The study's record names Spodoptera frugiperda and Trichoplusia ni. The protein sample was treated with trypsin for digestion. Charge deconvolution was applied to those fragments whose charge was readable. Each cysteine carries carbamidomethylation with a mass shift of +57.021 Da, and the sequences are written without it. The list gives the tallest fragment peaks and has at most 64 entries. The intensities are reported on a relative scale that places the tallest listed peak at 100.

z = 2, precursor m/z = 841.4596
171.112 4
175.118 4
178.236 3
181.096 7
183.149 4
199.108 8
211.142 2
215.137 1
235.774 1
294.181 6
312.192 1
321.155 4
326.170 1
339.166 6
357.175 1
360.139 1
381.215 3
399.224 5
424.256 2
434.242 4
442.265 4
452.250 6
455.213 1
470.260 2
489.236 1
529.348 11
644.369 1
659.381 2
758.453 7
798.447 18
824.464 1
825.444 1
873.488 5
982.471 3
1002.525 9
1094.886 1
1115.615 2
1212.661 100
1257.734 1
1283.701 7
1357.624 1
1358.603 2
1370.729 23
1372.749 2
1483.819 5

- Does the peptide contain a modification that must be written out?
  No, nothing to report.

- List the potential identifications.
  PTLSAPLEDVVNSIAR (0.99)

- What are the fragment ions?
  a2 = 171.112, y1 = 175.118, b2-H2O = 181.096, internal-PL-CO = 183.149, b2 = 199.108, internal-PL = 211.142, internal-TL = 215.137, b3-H2O = 294.181, b3 = 312.192, b4-H2O = 381.215, b4 = 399.224, a5 = 442.265, b5-H2O = 452.250, internal-PLED = 455.213, b5 = 470.260, y6 = 659.381, y7 = 758.453, y8 = 873.488, y9 = 1002.525, y10 = 1115.615, y11 = 1212.661, y12 = 1283.701, y13 = 1370.729, y14 = 1483.819